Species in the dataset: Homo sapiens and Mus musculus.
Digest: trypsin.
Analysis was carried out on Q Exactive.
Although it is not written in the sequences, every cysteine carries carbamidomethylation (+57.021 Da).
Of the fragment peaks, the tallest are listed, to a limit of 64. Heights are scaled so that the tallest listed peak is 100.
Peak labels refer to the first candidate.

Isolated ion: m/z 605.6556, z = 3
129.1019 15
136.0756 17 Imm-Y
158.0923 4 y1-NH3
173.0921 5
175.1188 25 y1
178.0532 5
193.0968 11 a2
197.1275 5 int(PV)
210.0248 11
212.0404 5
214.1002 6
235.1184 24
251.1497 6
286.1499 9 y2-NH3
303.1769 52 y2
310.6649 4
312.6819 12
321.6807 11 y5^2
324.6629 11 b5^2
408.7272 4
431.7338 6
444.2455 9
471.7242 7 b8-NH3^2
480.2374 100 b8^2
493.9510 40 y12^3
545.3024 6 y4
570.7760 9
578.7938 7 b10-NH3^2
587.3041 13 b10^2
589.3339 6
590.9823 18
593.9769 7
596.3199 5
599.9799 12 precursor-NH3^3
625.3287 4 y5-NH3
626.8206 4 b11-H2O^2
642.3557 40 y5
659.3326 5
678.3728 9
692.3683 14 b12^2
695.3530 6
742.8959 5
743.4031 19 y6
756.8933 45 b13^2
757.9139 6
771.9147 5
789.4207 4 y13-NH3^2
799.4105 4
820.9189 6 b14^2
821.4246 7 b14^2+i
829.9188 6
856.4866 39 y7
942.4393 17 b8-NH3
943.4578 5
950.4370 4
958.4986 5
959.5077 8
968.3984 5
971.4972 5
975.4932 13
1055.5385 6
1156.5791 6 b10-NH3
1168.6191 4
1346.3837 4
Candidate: GYDRRPVDITPLEQR - confident
Modified residues: none
Monoisotopic mass: 1813.9435 Da
Mass error: +0.8 ppm
Matched intensity: 67%
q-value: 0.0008
Protein's organism: Homo sapiens
Order not fixed by the main ion series: G1-D3, P6-D8